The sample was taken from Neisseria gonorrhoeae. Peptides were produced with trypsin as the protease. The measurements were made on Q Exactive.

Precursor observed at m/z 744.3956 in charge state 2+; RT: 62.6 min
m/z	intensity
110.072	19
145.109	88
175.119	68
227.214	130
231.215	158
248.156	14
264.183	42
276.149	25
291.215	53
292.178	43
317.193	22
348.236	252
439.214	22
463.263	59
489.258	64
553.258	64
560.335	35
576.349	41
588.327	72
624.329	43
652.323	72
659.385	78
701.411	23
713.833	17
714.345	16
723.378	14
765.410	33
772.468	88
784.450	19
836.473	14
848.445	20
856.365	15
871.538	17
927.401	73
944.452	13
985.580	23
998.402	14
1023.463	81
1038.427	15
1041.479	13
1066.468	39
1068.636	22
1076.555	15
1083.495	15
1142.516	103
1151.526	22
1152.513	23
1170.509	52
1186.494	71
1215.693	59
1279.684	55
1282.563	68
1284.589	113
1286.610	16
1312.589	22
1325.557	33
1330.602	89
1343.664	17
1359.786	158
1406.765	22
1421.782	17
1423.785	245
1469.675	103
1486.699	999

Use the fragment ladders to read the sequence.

The precursor sits at m/z 744.3956 with charge 2+, so the neutral mass is 1486.777 Da.

From the C-terminus, the y series, with water plus one proton (19.018) as its origin:
y1 291.215: +272.197 = K(+144.10)
y2 348.236: +57.021 = G
y3 463.263: +115.027 = D
y4 576.349: +113.086 = L/I
y5 723.378: +147.029 = M(+15.99)
y6 836.473: +113.095 = L/I
The last y ion falls 651.31 short of MH+, which corresponds to residues left unassigned

b ions: N-terminus first, starting mass one proton (1.007):
b1 292.178: +291.171 = F with the terminal +144.10
b2 439.214: +147.036 = M(+15.99)
b3 553.258: +114.044 = N
b4 652.323: +99.065 = V
b5 765.410: +113.087 = L/I

The peptide in the match is (+144.10)-FM(+15.99)NVLM(+15.99)IDGK(+144.10), at 1486.777 Da by calculation. These steps cannot tell L from I.

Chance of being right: 99%
Explained peaks: 145.109 is cleaved tag; 264.183 is a1+; 291.215 is y1+; 292.178 is b1+; 348.236 is y2+; 439.214 is b2+; 463.263 is y3+; 489.258 is b3-CH4SO+; 553.258 is b3+; 576.349 is y4+; 588.327 is b4-CH4SO+; 624.329 is a4+; 652.323 is b4+; 659.385 is y5-CH4SO+; 701.411 is b5-CH4SO+; 723.378 is y5+; 765.410 is b5+; 772.468 is y6-CH4SO+; 836.473 is y6+; 848.445 is b6-CH4SO+; 871.538 is y7-CH4SO+; 985.580 is y8-CH4SO+; 1076.555 is b8-CH4SO+